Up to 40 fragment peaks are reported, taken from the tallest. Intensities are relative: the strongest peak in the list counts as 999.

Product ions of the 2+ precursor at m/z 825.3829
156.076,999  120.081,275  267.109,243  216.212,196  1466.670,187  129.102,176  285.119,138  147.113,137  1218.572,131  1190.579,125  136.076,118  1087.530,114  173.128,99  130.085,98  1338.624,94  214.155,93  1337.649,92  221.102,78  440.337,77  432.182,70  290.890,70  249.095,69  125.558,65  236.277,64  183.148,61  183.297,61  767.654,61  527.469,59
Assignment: RISNEESISAMFEH
Conf.: 0.90
Formula: C69H108N20O25S | Calculated mass: 1648.7515 Da | Error: -0.2 ppm | Cleavages seen: 4 of 13 | From protein: Ribose-phosphate pyrophosphokinase (prsA, B4EVR3) | Protein's organism: Proteus mirabilis | Observed mass: 1648.751 Da | Residues the ladder does not order: R1-A10
Fragment assignments: 120.081 (immonium F); 156.076 (y1); 267.109 (y2-H2O); 285.119 (y2); 432.182 (y3); 1087.530 (b10); 1190.579 (a11); 1218.572 (b11)

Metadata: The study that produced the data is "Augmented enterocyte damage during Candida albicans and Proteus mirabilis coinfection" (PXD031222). Organisms in this study: Candida albicans and Proteus mirabilis HI4320. Proteolysis was carried out with trypsin. Analysis was carried out on Q Exactive HF.